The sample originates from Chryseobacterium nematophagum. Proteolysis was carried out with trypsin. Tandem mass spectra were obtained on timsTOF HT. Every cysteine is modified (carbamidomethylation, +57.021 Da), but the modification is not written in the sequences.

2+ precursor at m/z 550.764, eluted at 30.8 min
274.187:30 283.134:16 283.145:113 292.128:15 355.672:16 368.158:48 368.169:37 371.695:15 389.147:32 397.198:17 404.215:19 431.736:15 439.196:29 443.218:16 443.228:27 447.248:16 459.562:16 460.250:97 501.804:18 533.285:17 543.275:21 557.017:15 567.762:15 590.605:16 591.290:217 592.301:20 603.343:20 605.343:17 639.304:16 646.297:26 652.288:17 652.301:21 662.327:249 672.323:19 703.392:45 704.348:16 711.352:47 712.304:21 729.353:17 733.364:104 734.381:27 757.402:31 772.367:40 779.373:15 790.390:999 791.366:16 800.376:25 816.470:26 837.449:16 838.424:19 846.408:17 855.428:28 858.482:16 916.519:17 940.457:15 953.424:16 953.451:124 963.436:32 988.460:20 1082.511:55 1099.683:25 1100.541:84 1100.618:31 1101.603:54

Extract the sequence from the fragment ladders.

At charge 2+, a precursor m/z of 550.764 gives a neutral mass of 1099.513 Da.

y ladder, starting at 19.018 for water plus a proton, read from the C-terminus:
y2 274.187: +255.169 = a gap (could be R + V, in either order)
y? 460.250: +186.063 = a gap (could be W, or A + D, or E + G, in either order)
y? 591.290: +131.040 = M
y? 662.327: +71.037 = A
y? 733.364: +71.037 = A
y? 790.390: +57.026 = G
y? 953.451: +163.061 = Y
Whole peptide (MH+) minus the last y ion: 147.07 = F

b series, read from the N-terminus, starting from a proton (1.007):
b? 368.158: +367.151 = a stretch of undetermined residues
b? 439.196: +71.038 = A

So far the sequence reads FYGAAM<gap 186.063><gap 255.169>, with masses in place of the unread parts.

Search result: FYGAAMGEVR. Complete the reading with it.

186.063 = GE (calculated 186.064)
255.169 = VR (calculated 255.170)
Its calculated mass is 1099.512 Da, and the precursor gives 1099.513.

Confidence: 0.99
Identified fragments: 274.187 = y_2+ | 283.145 = a_2+ | 292.128 = int YGA | 368.158 = b_3+ | 389.147 = int AMGE | 439.196 = b_4+ | 443.228 = y_4-NH3+ | 460.250 = y_4+ | 591.290 = y_5+ | 662.327 = y_6+ | 733.364 = y_7+ | 790.390 = y_8+ | 953.451 = y_9+